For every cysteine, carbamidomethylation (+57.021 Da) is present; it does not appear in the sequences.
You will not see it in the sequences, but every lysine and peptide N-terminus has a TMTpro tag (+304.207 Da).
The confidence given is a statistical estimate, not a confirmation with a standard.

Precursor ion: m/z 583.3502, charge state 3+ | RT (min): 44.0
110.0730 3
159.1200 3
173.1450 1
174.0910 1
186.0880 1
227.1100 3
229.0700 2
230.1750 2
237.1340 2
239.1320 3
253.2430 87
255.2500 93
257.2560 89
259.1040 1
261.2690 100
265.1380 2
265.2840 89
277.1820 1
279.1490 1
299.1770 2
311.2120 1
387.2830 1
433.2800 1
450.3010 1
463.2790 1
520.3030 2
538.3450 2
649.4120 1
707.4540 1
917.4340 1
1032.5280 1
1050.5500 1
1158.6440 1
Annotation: 538.3450 (y2 +SK) | 433.2800 (b1 +Q)
Interpretation: QKTEDSK, probable, 90%
Elemental formula: C57[13C]21H133N13[15N]6O24
Precursor mass error: -0.6 ppm
Cleavages seen: 2 of 6
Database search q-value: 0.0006
Measured neutral mass: 1747.029 Da

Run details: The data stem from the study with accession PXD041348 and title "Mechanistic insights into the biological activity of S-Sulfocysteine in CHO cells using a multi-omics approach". The sample under study is from Cricetulus griseus. Sample details: run type: fraction series; strain: CHO-K1 GS; material: cells; extract: tryptic peptides, high pH reversed-phase fraction; fraction: fraction 3. The protease here was trypsin. The peptides were measured on timsTOF Pro.